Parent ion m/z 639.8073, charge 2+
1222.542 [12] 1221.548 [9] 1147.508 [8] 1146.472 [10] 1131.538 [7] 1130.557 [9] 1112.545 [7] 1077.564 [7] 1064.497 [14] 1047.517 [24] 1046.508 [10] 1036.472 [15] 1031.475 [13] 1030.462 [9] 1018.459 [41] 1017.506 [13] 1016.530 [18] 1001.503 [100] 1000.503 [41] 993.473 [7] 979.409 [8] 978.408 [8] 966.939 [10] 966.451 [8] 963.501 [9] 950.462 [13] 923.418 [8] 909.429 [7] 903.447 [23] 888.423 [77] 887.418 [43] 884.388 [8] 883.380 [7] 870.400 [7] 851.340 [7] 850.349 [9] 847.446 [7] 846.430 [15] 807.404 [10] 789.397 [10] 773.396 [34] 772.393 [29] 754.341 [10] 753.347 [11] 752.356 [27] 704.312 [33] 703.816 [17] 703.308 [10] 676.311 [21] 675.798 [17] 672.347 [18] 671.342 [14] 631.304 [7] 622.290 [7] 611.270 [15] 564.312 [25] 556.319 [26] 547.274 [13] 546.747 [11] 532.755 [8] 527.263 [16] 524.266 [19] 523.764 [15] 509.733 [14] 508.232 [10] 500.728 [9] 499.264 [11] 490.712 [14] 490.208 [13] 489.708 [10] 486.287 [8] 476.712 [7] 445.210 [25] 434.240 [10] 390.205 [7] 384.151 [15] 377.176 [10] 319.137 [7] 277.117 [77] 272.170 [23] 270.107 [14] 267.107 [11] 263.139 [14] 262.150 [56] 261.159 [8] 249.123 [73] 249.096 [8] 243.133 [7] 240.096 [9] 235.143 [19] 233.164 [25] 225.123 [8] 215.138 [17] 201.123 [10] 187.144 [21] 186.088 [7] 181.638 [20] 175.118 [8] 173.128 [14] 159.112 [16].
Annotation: 175.118 = y1 +R, 262.150 = y2 +S, 377.176 = y3 +D, 752.356 = y6 +IFD, 445.210 = y7²⁺ +H, 1018.459 = y8 +E, 509.733 = y8²⁺, 1131.538 = y9 +I, 261.159 = b2 +FI, 390.205 = b3 +E, 527.263 = b4 +H, 500.728 = y8-H2O²⁺, 233.164 = a2, 499.264 = a4, 631.304 = parent-NH3²⁺
Best hit: FIEHIFDDSR
Certainty: almost certain
Modifications: none | Elemental formula: C58H83N15O18 | Backbone bonds with an ion: 7 of 9 | Organism: Saccharomyces cerevisiae

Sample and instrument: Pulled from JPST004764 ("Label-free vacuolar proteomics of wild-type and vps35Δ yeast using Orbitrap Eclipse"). This one is from Saccharomyces cerevisiae. Recorded for this sample: strain: BY4741; material: isolated vacuoles; genotype: vps35 deletion; time: stationary phase. Proteins were proteolysed with trypsin. Setup: Orbitrap Eclipse, HCD.